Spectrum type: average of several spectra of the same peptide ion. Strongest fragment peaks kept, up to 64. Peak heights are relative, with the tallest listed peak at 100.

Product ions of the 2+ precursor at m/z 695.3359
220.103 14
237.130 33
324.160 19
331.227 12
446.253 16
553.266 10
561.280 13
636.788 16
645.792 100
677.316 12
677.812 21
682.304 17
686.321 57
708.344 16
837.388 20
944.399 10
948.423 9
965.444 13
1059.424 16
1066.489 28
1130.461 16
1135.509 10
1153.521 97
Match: VHSTQEFDDALK - near certain, 99%
Bonds covered: 10 of 11; Order taken from the database: L11-K12
Annotation: y3 = 331.227, y4 = 446.253, y5 = 561.280, y6 = 708.344, y7 = 837.388, y8 = 965.444, y9 = 1066.489, y10 = 1153.521, y11(2+) = 645.792, b2 = 237.130, b3 = 324.160, b5 = 553.266, b6 = 682.304, b8 = 944.399, b9 = 1059.424, b10 = 1130.461, y8-17 = 948.423, y10-18 = 1135.509, y11-18(2+) = 636.788, precursor-18(2+) = 686.321

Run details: The sample material stems from Zea mays. Fragmentation by CID.